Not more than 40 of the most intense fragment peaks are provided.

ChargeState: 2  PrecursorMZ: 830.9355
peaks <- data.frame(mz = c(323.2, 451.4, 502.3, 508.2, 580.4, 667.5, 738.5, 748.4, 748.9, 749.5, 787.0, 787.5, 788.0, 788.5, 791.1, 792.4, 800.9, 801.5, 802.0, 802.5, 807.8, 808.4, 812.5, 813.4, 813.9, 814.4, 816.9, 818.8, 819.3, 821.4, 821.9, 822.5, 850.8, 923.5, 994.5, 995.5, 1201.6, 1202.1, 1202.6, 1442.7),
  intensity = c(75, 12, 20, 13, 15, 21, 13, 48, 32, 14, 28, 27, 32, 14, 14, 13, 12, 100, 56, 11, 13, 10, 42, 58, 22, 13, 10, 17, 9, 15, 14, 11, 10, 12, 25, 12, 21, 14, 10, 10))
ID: VVDLMAYMASK(+304.21)E (confidence 0.45)
Measured neutral mass: 1659.856 Da
Ions assigned: 580.4 (y2+); 667.5 (y3+); 738.5 (y4+); 792.4 (b7+); 821.9 (precursor-H2O++); 923.5 (b8+); 994.5 (b9+); 995.5 (b9+ isotope)

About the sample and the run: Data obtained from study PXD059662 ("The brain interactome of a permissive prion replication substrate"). This one is from Mus musculus. Transcardiac 2% formaldehyde perfusion crosslinking; brain lysate immunoprecipitation with anti-PrP Fab (HuM-D18) beads; acid elution, TCEP reduction, 4-vinylpyridine alkylation, trypsin digestion, iTRAQ 8-plex labelling, C18 cleanup; LC-MS/MS on Orbitrap Fusion. Cleaved with trypsin. MS/MS on Orbitrap Fusion, fragmentation by CID. The fragment scans are low resolution (about ±0.5 m/z).